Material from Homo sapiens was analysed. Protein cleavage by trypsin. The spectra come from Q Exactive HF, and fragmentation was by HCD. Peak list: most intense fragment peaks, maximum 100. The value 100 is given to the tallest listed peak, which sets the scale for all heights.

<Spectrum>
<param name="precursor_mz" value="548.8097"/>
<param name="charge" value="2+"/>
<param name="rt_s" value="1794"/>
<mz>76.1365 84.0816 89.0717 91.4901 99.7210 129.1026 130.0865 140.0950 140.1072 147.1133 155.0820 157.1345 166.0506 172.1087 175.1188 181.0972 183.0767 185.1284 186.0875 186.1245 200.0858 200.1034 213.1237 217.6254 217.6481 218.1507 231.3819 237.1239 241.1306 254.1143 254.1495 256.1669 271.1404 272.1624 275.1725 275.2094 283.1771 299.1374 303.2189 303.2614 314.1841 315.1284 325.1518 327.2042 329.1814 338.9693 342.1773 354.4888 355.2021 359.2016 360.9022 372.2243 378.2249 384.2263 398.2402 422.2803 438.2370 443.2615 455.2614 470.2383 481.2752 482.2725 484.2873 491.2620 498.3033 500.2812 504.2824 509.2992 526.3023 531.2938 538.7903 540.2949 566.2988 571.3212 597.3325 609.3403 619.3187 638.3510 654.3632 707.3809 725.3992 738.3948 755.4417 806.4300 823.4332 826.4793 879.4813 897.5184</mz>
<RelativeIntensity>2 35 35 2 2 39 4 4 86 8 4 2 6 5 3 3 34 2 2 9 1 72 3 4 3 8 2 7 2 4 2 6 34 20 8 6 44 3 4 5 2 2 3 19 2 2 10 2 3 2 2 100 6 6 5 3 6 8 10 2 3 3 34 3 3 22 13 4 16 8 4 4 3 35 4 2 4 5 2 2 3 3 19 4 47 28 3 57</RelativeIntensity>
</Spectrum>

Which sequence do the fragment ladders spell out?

Precursor neutral mass is 1095.605 Da (m/z 548.8097, charge state 2+).

y series, reading in from the C-terminus, initial value water plus a proton (19.018):
y2 218.1507: +199.1329 = perhaps A + K (order unknown)
y3 275.1725: +57.0218 = G
y4 372.2243: +97.0518 = P
y5 443.2615: +71.0372 = A
y6 500.2812: +57.0197 = G
y7 571.3212: +71.0400 = A
y ion 755.4417: +184.1205 = perhaps A + L/I (order unknown)
y ion 826.4793: +71.0376 = A
y ion 897.5184: +71.0391 = A
Interval from the last y ion to the full peptide (MH+): 199.09 = perhaps A + Q (order unknown)

The b series goes from the N-terminus, and its starting value is a proton (1.007):
b2 200.1034: +199.0961 = perhaps A + Q (order unknown)
b3 271.1404: +71.0370 = A
b4 342.1773: +71.0369 = A
b ion 526.3023: +184.1250 = perhaps A + L/I (order unknown)
b ion 597.3325: +71.0302 = A
b ion 654.3632: +57.0307 = G
b ion 725.3992: +71.0360 = A

These steps get as far as [199.0961 Da]AA[184.1250 Da]AGAPG[199.1329 Da], leaving the gaps open.

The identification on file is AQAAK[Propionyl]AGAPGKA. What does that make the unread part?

- AQ: calculated 199.096, observed 199.0961
- K[Propionyl]: calculated 184.121, observed 184.1250
- KA: calculated 199.132, observed 199.1329
Total: 1095.604 Da calculated, 1095.605 Da from the precursor.

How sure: 90%
Assignments: 84.0816 -> imm. K-NH3; 155.0820 -> int(PG); 172.1087 -> a2; 183.0767 -> b2-NH3; 186.1245 -> int(GK); 200.1034 -> b2; 218.1507 -> y2; 254.1143 -> b3-NH3; 256.1669 -> int(AK[Propionyl]); 271.1404 -> b3; 275.1725 -> y3; 283.1771 -> int(PGK); 314.1841 -> a4; 325.1518 -> b4-NH3; 327.2042 -> int(AAK[Propionyl]); 342.1773 -> b4; 355.2021 -> y4-NH3; 372.2243 -> y4; 378.2249 -> y8²⁺; 384.2263 -> int(AK[Propionyl]AG); 398.2402 -> int(AAK[Propionyl]A); 443.2615 -> y5; 455.2614 -> int(QAAK[Propionyl]); 498.3033 -> a5; 500.2812 -> y6; 504.2824 -> b11²⁺; 526.3023 -> b5; 540.2949 -> prec-NH3²⁺; 571.3212 -> y7; 597.3325 -> b6; 654.3632 -> b7; 707.3809 -> b8-H2O; 725.3992 -> b8; 755.4417 -> y8; 826.4793 -> y9; 897.5184 -> y10